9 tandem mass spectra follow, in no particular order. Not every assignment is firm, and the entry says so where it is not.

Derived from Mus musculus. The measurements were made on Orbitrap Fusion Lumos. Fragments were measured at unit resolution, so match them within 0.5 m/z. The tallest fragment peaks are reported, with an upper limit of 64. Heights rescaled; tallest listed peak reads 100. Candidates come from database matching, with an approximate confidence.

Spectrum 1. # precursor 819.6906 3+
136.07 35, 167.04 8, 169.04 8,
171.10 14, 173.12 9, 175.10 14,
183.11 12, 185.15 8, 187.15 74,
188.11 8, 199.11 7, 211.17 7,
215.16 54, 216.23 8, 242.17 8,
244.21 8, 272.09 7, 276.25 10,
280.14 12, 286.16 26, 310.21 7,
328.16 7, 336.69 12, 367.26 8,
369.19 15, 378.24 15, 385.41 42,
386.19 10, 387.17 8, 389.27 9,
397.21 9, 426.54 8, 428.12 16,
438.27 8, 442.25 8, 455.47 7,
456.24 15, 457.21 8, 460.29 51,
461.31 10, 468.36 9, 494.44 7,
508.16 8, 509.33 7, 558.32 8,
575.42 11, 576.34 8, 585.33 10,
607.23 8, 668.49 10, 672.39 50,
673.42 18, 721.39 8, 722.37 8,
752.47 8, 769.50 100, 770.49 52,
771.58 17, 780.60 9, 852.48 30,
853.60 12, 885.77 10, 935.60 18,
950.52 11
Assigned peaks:
- 175.10: y(1) +R
- 276.25: y(2) +T
- 389.27: y(3) +L
- 460.29: y(4) +A
- 575.42: y(5) +D
- 672.39: y(6) +P
- 336.69: y(6)(2+)
- 769.50: y(7) +P
- 385.41: y(7)(2+)
- 950.52: y(8) +T(ph)
- 215.16: b(2) +DV
- 286.16: b(3) +A
- 558.32: y(5)-NH3
- 752.47: y(7)-NH3
- 852.48: y(8)-H3PO4
- 369.19: b(4)-H2O
- 456.24: b(5)-H2O
- 187.15: a(2)
- 461.31: y(4) 13C
- 673.42: y(6) 13C
- 770.49: y(7) 13C
- 853.60: y(8)-H3PO4 13C
Sequence: DVATSPIS(ph)PTENNTT(ph)PPDALTR
Match confidence: unlikely
Could also be: DVATSPISPT(ph)ENNTT(ph)PPDALTR (unlikely); DVATS(ph)PISPTENNTT(ph)PPDALTR (unlikely); DVATSPISPTENNT(ph)T(ph)PPDALTR (unlikely)
Source protein: Serine/threonine-protein kinase PAK 1 (Pak1, O88643)

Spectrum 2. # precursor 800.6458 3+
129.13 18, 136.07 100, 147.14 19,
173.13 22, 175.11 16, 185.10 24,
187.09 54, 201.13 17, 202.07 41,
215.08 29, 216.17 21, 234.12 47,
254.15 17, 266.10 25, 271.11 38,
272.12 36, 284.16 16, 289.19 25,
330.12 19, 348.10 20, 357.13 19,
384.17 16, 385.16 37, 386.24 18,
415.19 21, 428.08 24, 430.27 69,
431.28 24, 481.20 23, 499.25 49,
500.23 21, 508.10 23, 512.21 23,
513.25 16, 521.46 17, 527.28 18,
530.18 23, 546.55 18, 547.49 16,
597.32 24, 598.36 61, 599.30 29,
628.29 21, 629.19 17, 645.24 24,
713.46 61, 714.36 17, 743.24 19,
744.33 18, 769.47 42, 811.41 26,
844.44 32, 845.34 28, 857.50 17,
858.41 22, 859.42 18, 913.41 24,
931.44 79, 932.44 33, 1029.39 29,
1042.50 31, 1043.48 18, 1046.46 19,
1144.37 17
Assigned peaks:
- 147.14: y(1) +K
- 234.12: y(2) +S
- 430.27: y(4) +PV
- 597.32: y(5) +S(ph)
- 811.41: y(7) +DV
- 202.07: b(2) +SN
- 289.19: b(3) +S
- 1144.37: b(10)
- 129.13: y(1)-H2O
- 598.36: y(6)-H3PO4
- 713.46: y(7)-H3PO4
- 844.44: y(8)-H3PO4
- 185.10: b(2)-NH3
- 271.11: b(3)-H2O
- 384.17: b(4)-H2O
- 385.16: b(4)-NH3
- 499.25: y(5)-H3PO4 or b(5)-H2O
- 931.44: y(9)-H3PO4 or b(9)-H3PO4
- 1029.39: y(9) or b(9)
- 431.28: y(4) 13C
- 599.30: y(6)-H3PO4 13C
- 714.36: y(7)-H3PO4 13C
Sequence: SNSLDDS(ph)TEDVQSMDVS(ph)PVSK
Match confidence: possible
Could also be: SNSLDDST(ph)EDVQSMDVS(ph)PVSK (possible)
Source protein: MAP7 domain-containing protein 2 (Map7d2, A2AG50)

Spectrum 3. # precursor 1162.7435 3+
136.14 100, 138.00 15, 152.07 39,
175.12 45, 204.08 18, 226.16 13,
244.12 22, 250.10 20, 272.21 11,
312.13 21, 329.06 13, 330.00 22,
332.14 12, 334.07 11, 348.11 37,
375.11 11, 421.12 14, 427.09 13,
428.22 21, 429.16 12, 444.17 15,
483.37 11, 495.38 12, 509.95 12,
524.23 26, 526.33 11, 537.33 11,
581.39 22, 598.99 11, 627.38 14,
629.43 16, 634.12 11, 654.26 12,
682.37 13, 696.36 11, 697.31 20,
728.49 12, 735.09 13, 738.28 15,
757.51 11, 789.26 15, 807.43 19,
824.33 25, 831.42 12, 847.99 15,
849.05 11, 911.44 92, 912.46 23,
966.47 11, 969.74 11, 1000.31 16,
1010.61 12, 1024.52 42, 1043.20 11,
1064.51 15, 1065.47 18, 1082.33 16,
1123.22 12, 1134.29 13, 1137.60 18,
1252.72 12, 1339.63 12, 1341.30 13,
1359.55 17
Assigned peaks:
- 175.12: y(1) +R
- 581.39: y(4) +NYE
- 696.36: y(5) +D
- 824.33: y(6) +Q
- 911.44: y(7) +S
- 1024.52: y(8) +L
- 1137.60: y(9) +L
- 1252.72: y(10) +D
- 1339.63: y(11) +S
- 1064.51: y(17)(2+)
- 250.10: b(4)(2+)
- 627.38: b(5) +K
- 1000.31: b(8) +EED
- 1359.55: b(11) +DED
- 738.28: b(6)-H2O
- 1065.47: b(17)-H2O(2+)
- 136.14: Y immonium
- 912.46: y(7) 13C
Sequence: METHKEEDDEDS(ph)S(ph)TAS(ph)DSDLLSQDNYER
Match confidence: unlikely
Could also be: METHKEEDDEDSS(ph)T(ph)AS(ph)DSDLLSQDNYER (unlikely); METHKEEDDEDS(ph)S(ph)T(ph)ASDSDLLSQDNYER (unlikely); METHKEEDDEDS(ph)ST(ph)AS(ph)DSDLLSQDNYER (unlikely)

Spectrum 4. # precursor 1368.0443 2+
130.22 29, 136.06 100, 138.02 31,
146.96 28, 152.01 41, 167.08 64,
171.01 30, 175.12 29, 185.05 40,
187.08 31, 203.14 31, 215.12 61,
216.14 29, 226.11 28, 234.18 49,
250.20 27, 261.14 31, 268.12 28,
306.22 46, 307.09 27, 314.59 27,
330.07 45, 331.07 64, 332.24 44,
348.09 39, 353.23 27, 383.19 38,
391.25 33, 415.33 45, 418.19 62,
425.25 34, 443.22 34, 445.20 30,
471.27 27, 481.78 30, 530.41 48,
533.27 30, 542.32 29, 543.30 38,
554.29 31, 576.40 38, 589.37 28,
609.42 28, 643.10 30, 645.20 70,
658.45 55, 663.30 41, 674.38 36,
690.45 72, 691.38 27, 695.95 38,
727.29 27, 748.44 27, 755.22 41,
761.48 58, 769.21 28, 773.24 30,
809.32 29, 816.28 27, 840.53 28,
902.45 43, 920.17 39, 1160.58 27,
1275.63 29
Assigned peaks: -
Sequence: no reliable match

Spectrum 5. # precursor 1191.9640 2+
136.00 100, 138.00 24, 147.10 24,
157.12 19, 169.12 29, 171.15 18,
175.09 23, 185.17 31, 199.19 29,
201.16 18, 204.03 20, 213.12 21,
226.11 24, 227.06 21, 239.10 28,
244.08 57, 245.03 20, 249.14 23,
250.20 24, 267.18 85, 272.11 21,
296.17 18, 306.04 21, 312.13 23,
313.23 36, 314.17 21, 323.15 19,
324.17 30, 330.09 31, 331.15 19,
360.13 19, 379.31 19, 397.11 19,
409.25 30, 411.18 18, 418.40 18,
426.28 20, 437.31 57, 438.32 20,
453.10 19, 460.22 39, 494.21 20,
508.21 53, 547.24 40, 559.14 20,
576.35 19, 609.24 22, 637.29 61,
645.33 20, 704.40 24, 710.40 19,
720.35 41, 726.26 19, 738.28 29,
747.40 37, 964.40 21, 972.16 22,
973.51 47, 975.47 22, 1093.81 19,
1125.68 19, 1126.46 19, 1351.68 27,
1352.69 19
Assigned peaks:
- 147.10: y(1) +K
- 244.08: y(2) +P
- 411.18: y(3) +S(ph)
- 645.33: y(5) +SF
- 267.18: b(2) +HE
- 324.17: b(3) +G
- 437.31: b(4) +L
- 508.21: b(5) +A
- 637.29: b(6) +E
- 738.28: b(7) +T
- 964.40: b(9) +PE
- 226.11: y(2)-H2O
- 313.23: y(3)-H3PO4
- 460.22: y(4)-H3PO4
- 547.24: y(5)-H3PO4
- 747.40: y(7)-H3PO4
- 973.51: y(9)-H3PO4
- 249.14: b(2)-H2O
- 306.04: b(3)-H2O
- 720.35: b(7)-H2O
- 239.10: a(2)
- 296.17: a(3)
- 409.25: a(4)
- 609.24: a(6)
- 710.40: a(7) or y(11)(2+)
- 438.32: b(4) 13C
Sequence: HEGLAETPET(ph)S(ph)PESLSFS(ph)PK
Match confidence: possible
Could also be: HEGLAETPETS(ph)PES(ph)LSFS(ph)PK (unlikely); HEGLAETPET(ph)SPES(ph)LSFS(ph)PK (unlikely); HEGLAET(ph)PETS(ph)PESLSFS(ph)PK (unlikely)
Source protein: Ankyrin-2 (Ank2, Q8C8R3)

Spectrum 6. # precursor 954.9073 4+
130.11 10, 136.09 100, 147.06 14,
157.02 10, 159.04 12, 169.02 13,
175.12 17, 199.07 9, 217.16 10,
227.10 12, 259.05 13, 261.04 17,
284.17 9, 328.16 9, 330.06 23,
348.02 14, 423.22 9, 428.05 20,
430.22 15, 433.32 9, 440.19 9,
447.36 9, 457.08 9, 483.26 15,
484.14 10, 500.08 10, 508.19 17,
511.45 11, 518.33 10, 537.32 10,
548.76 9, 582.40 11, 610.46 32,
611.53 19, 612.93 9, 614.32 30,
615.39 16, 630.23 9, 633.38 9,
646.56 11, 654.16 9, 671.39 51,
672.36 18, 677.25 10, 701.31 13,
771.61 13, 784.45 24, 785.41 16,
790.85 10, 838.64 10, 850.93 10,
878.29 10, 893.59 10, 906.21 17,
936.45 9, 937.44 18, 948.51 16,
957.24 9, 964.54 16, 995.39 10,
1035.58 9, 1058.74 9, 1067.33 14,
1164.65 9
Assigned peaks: -
Sequence: no peptide assigned

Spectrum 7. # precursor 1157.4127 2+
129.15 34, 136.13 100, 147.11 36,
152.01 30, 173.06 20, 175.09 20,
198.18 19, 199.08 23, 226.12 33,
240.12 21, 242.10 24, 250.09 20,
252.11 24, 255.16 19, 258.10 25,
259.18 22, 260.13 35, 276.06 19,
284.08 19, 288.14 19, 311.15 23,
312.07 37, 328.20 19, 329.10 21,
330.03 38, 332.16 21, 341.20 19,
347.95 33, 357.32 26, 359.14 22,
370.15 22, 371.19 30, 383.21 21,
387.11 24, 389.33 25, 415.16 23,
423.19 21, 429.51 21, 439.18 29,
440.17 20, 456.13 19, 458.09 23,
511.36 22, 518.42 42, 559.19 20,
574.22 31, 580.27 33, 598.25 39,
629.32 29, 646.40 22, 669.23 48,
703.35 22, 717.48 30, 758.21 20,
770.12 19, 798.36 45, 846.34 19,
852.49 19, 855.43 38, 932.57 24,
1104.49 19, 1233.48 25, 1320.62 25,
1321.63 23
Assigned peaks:
- 147.11: y(1) +K
- 389.33: y(3) +EL
- 518.42: y(4) +E
- 646.40: y(5) +Q
- 717.48: y(6) +A
- 846.34: y(7) +E
- 1104.49: y(9) +EE
- 1233.48: y(10) +E
- 1320.62: y(11) +S
- 288.14: b(3) +AES
- 129.15: y(1)-H2O
- 242.10: y(2)-H2O
- 371.19: y(3)-H2O
- 629.32: y(5)-NH3
- 357.32: b(4)-H3PO4
- 173.06: a(2)
- 260.13: y(2) or a(3)
- 1321.63: y(11) 13C
Sequence: AESS(ph)DS(ph)GAESEEEEAQEELK
Match confidence: possible
Could also be: AESS(ph)DSGAES(ph)EEEEAQEELK (unlikely); AESSDS(ph)GAES(ph)EEEEAQEELK (unlikely); AES(ph)SDS(ph)GAESEEEEAQEELK (unlikely)
Source protein: Acyl-CoA-binding domain-containing protein 5 (Acbd5, Q5XG73)

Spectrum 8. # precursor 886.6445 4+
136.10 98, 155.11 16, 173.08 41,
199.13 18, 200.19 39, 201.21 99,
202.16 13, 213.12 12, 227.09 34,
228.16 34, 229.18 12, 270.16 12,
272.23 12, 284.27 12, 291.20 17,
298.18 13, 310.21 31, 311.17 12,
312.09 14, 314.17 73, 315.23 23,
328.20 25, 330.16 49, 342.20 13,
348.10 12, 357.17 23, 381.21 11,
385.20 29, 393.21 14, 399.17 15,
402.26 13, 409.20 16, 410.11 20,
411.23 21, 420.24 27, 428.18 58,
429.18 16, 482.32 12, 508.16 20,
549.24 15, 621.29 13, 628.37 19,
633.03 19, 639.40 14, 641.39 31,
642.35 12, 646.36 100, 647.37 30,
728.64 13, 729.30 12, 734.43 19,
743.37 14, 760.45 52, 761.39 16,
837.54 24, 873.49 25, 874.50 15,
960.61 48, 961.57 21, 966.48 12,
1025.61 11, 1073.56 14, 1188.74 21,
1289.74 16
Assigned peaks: -
Sequence: none found

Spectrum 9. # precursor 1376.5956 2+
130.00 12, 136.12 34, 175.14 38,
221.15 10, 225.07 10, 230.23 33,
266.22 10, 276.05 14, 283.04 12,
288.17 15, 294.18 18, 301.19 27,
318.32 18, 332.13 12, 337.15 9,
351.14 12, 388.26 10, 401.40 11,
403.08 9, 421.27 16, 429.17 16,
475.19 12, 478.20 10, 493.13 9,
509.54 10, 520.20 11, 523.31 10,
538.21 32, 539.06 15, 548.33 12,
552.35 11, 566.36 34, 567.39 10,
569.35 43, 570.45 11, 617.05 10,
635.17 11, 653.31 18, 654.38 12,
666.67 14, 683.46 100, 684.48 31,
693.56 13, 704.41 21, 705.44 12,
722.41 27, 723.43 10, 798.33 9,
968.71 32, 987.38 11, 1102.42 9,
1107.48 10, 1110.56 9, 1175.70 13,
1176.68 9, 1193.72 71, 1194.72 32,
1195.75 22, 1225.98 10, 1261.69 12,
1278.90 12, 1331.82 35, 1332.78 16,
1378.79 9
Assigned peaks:
- 175.14: y(1) +R
- 288.17: y(2) +L
- 401.40: y(3) +L
- 569.35: y(5) +PA
- 683.46: y(6) +N
- 798.33: y(7) +D
- 968.71: y(9) +GL
- 1193.72: y(11) +PQ
- 230.23: b(2) +TQ
- 301.19: b(3) +A
- 429.17: b(4) +Q
- 566.36: b(5) +H
- 653.31: b(6) +S
- 552.35: y(5)-NH3
- 1175.70: y(11)-H2O
- 283.04: b(3)-H2O
- 548.33: b(5)-H2O
- 635.17: b(6)-H2O
- 722.41: b(7)-H2O
- 567.39: b(5) 13C
- 570.45: y(5) 13C
- 684.48: y(6) 13C
- 1176.68: y(11)-H2O 13C
- 1194.72: y(11) 13C
Sequence: TQAQHSSPGEMAS(ph)S(ph)PQGLDNPALLR
Match confidence: likely
Could also be: TQAQHSS(ph)PGEMASS(ph)PQGLDNPALLR (unlikely)
Source protein: Protein DDI1 homolog 2 (Ddi2, A2ADY9)